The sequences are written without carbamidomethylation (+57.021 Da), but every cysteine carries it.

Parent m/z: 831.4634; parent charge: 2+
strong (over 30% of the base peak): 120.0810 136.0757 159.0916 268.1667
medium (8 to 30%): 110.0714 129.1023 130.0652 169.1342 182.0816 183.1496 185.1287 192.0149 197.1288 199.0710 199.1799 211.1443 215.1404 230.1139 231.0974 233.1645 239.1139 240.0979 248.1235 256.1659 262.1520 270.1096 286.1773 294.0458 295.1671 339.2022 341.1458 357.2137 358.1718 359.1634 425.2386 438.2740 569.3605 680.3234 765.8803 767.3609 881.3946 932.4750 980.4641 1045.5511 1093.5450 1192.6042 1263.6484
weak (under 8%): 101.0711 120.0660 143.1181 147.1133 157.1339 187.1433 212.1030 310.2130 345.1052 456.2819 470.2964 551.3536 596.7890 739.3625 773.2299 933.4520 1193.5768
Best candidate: LTALAVLVNSGFEAEK - 0.90
Modifications: none
Formula: C75H124N18O24
Calculated mass: 1660.9036 Da
Error: +5.2 ppm
Bonds covered: 10 of 15
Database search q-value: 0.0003
Neutral mass: 1660.912 Da
Order taken from the database: L1-T2, G11-E15
Ion assignments:
147.1133,y1
680.3234,y6
767.3609,y7
881.3946,y8
980.4641,y9
1093.5450,y10
1192.6042,y11
1263.6484,y12
215.1404,b2
286.1773,b3
470.2964,b5
569.3605,b6
129.1023,y1-H2O
197.1288,b2-H2O
268.1667,b3-H2O
551.3536,b6-H2O
187.1433,a2
256.1659,int ALA
357.2137,int TALA
358.1718,int VNSG
120.0810,F immonium

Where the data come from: Proteolytic enzyme: trypsin. What were the spectra measured on? Orbitrap Fusion. Processing: isotope clusters collapsed and converted to charge 1; other peaks left as measured.